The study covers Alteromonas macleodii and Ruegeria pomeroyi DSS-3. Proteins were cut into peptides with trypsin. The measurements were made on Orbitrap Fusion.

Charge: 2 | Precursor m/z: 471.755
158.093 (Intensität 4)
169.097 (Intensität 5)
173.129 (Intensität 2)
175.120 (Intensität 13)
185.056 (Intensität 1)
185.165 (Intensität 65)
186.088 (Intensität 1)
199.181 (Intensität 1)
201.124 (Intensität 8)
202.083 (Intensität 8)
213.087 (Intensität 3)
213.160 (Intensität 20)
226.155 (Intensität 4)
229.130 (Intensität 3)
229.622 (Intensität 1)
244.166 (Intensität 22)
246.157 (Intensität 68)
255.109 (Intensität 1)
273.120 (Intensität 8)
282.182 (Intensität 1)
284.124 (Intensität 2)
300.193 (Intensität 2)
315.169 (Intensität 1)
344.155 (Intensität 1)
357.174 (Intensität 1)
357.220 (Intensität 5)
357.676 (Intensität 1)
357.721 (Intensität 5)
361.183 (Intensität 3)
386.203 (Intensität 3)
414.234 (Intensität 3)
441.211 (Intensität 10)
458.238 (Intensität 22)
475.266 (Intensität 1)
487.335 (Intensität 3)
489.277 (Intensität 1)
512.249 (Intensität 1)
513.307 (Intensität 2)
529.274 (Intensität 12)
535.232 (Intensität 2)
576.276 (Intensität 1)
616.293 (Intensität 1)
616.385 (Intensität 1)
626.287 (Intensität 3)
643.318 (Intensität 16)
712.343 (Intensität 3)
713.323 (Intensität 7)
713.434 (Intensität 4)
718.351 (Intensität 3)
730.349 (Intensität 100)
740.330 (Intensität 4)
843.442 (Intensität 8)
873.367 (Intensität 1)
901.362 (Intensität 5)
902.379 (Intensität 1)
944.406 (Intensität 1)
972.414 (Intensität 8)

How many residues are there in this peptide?
It contains 9 residues.

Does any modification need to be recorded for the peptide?
No, none.

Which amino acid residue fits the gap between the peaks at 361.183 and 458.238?
The distance between the peaks is 97.055, which fits the residue mass of proline (P), 97.053.

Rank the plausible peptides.
1. VLSNAPDAR, high

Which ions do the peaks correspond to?
158.093,y_1-NH3
169.097,internal AP
173.129,internal LS-CO
175.120,y_1
185.165,a_2
186.088,internal NA
201.124,internal LS
202.083,internal SN
213.087,internal PD
213.160,b_2
229.130,y_2-NH3
229.622,y_4 2+
246.157,y_2
255.109,internal SNA-H2O
273.120,internal SNA
282.182,b_3-H2O
284.124,internal APD
300.193,b_3
315.169,internal LSN
344.155,y_3-NH3
361.183,y_3
386.203,internal LSNA
414.234,b_4
441.211,y_4-NH3
458.238,y_4
512.249,y_5-NH3
529.274,y_5
626.287,y_6-NH3
643.318,y_6
712.343,y_7-H2O
713.323,y_7-NH3
730.349,y_7
843.442,y_8

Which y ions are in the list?
y1, y2, y3, y4, y5, y6, y7 and y8.